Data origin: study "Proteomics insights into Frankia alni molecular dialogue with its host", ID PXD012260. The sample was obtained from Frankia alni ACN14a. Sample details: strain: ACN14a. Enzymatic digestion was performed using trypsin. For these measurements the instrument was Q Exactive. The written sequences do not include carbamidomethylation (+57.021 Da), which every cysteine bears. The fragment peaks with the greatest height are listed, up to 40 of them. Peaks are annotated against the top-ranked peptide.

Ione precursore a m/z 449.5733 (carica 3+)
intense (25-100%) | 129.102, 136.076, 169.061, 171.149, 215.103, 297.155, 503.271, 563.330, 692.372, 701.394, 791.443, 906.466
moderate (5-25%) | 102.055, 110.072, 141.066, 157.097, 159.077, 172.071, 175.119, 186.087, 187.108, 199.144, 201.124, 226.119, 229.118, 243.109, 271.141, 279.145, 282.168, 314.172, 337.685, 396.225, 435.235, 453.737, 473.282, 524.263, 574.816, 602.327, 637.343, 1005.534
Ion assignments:
m/z 102.06: immonium E
m/z 129.10: y1-18
m/z 136.08: immonium Y
m/z 157.10: internal GV
m/z 169.06: b2-17
m/z 171.15: internal VV-28
m/z 172.07: internal NG
m/z 186.09: b2
m/z 187.11: internal VD-28
m/z 199.14: internal VV
m/z 201.12: internal VE-28
m/z 215.10: internal VD
m/z 229.12: internal VE
m/z 243.11: b3
m/z 271.14: internal NGV
m/z 282.17: y4^2
m/z 314.17: internal VVD
m/z 337.69: y5-18^2
m/z 396.23: y6^2
m/z 453.74: y7^2
m/z 503.27: y8^2
m/z 563.33: y4
m/z 692.37: y5
m/z 791.44: y6
m/z 906.47: y7
m/z 1005.53: y8
Possible identities: {"ANGVVDVEPYRK": "firm"}
Calculated monoisotopic mass: 1345.6990 Da | Error: -0.7 ppm | Intensity explained: 72% | Bonds covered: 7 of 11 | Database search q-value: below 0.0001 | Protein: Phosphoserine aminotransferase (serC, Q0RUF0) | Species: Frankia alni | Order not fixed by the main ion series: A1-N2, P9-K12